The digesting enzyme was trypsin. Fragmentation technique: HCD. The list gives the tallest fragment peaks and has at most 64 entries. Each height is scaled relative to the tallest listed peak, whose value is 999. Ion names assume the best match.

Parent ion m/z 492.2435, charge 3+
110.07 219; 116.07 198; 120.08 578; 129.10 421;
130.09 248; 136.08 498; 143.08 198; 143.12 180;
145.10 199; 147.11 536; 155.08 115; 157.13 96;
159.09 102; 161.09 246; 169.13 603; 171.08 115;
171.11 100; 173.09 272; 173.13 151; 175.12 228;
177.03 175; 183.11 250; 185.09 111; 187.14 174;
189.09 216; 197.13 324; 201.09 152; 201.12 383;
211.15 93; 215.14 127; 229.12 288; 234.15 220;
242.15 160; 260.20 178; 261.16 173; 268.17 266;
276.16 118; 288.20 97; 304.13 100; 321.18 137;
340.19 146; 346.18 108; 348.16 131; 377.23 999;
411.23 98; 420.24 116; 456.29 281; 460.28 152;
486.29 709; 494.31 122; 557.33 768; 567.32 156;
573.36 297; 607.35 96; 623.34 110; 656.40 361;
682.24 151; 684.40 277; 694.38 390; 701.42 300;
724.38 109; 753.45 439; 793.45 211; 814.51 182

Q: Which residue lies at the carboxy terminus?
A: The residue is lysine (K).

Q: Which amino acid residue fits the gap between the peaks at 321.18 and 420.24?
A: Observed difference: 99.06. Matching residue: valine (V). Residue mass: 99.07.

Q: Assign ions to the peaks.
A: 147.11 y1 | 234.15 y2 | 321.18 y3 | 161.09 y3^2 | 420.24 y4 | 567.32 y5 | 682.24 b6 | 129.10 y1-18 | 130.09 y1-17 | 110.07 imm H | 120.08 imm F

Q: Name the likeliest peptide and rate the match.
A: {"NDHGEELLFVSSK": 0.99}
Looks chimeric with: IDPVAPLEK (2+, m/z 491.28): 229.12 b2 | 276.16 y2 | 486.29 y4 | 557.33 y5 | 656.40 y6 | 753.45 y7